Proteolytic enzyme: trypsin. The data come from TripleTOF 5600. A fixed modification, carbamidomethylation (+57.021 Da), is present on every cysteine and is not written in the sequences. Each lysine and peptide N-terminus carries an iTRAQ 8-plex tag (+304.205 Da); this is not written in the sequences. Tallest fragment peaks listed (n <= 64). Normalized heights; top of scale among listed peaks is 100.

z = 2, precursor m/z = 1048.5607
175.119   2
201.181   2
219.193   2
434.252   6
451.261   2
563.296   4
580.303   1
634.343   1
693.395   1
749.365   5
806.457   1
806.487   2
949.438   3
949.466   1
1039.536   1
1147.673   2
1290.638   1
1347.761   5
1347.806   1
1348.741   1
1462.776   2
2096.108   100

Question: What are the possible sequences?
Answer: EEADAEVLEILELYR
Certainty: secure

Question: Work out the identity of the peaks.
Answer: precursor = 2096.11 | b1 = 434.25 | y11 = 1347.76 | b4 = 749.37 | b2 = 563.30 | b6 = 949.44 | y1 = 175.12 | y9 = 1147.67 | y3 = 451.26 | y12 = 1462.78 | y6 = 806.49 | y4 = 580.30 | y5 = 693.40 | b3 = 634.34 | precursor-18^2 = 1039.54 | b9 = 1290.64

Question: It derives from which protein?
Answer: proline--tRNA ligase (Ahy_B06g080798, A0A444YJ19), residues 193 to 207.

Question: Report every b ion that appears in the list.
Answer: b1, b2, b3, b4, b6 and b9.

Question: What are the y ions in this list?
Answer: y1, y3, y4, y5, y6, y9, y11 and y12.